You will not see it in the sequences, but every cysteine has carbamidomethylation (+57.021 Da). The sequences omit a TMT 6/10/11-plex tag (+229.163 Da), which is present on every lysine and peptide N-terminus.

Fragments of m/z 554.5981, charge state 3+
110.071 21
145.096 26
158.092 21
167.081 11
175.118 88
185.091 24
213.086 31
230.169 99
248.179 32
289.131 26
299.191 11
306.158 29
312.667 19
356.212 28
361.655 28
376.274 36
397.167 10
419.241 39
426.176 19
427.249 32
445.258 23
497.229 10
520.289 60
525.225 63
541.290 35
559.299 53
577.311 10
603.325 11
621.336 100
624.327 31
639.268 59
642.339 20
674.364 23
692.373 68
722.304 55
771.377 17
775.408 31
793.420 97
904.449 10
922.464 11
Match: S(ph)GANTETATTLMR (confidence 0.99)
PTMs: phosphorylation on S1
Formula: C61[13C]4H114N18[15N]O27PS
Calculated monoisotopic mass: 1660.7694 Da
Error: +1.8 ppm
Source protein: Uncharacterized protein (CHLRE_11g468850v5, A0A2K3D882)
Measured neutral mass: 1660.772 Da
Residues the ladder does not order: G2-A3
Peaks accounted for:
110.071 21 unknown
145.096 26 unknown
158.092 21 y1-NH3
167.081 11 unknown
175.118 88 y1
185.091 24 unknown
213.086 31 unknown
230.169 99 cleaved tag
248.179 32 unknown
289.131 26 y2-NH3
299.191 11 unknown
306.158 29 y2
312.667 19 unknown
356.212 28 b2-H3PO4
361.655 28 unknown
376.274 36 unknown
397.167 10 b1
419.241 39 y3
426.176 19 unknown
427.249 32 b3-H3PO4
445.258 23 unknown
497.229 10 a3
520.289 60 y4
525.225 63 b3
541.290 35 b4-H3PO4
559.299 53 unknown
577.311 10 unknown
603.325 11 y5-H2O
621.336 100 y5
624.327 31 unknown
639.268 59 b4
642.339 20 b5-H3PO4
674.364 23 y6-H2O
692.373 68 y6
722.304 55 b5-H2O
771.377 17 b6-H3PO4
775.408 31 y7-H2O
793.420 97 y7
904.449 10 y8-H2O
922.464 11 y8

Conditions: Source species: Chlamydomonas reinhardtii. Sample conditions: method: TMT 6-plex, Q Exactive Plus. Enzymatic digestion was performed using trypsin. For these spectra the fragmentation method was HCD.